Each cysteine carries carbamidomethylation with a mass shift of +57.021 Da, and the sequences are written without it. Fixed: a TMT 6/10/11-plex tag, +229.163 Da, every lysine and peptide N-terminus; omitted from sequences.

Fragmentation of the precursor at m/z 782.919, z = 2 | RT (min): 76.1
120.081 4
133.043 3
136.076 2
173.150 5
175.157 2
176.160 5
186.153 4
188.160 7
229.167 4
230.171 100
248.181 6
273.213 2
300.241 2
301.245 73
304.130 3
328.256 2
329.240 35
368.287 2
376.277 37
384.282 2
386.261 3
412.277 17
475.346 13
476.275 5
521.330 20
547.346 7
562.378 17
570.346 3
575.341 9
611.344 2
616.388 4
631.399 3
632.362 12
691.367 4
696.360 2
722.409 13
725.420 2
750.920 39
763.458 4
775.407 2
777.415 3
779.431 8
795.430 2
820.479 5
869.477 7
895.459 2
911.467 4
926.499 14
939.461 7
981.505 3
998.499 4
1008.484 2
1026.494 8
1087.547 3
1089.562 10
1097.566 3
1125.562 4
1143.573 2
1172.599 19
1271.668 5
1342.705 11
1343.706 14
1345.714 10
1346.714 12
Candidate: VM[+15.9949]YGFCSVK (0.99)
Mods: oxidation on M2; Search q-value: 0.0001; Source protein: Drebrin (Dbn1, Q9QXS6); Position in protein: 63-71; Species: Mus musculus; Order not shown by the fragments: none
Annotation:
* 376.28 = y1 +K
* 475.35 = y2 +V
* 562.38 = y3 +S
* 722.41 = y4 +C
* 869.48 = y5 +F
* 926.50 = y6 +G
* 1089.56 = y7 +Y
* 329.24 = b1 +V
* 476.28 = b2 +M[+15.9949]
* 696.36 = b4 +YG
* 1172.60 = y8-CH4SO
* 412.28 = b2-CH4SO
* 575.34 = b3-CH4SO
* 632.36 = b4-CH4SO
* 779.43 = b5-CH4SO
* 939.46 = b6-CH4SO
* 1026.49 = b7-CH4SO
* 1125.56 = b8-CH4SO
* 301.25 = a1
* 611.34 = a3
* 750.92 = prec-CH4SO^2
* 120.08 = immonium F
* 133.04 = immonium C(cam)
* 136.08 = immonium Y
* 230.17 = tag ion

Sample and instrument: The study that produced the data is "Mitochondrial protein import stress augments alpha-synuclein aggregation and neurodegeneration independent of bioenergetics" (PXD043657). The biological material was derived from Mus musculus. Protease for the digest: trypsin. The instrument was Orbitrap Fusion Lumos.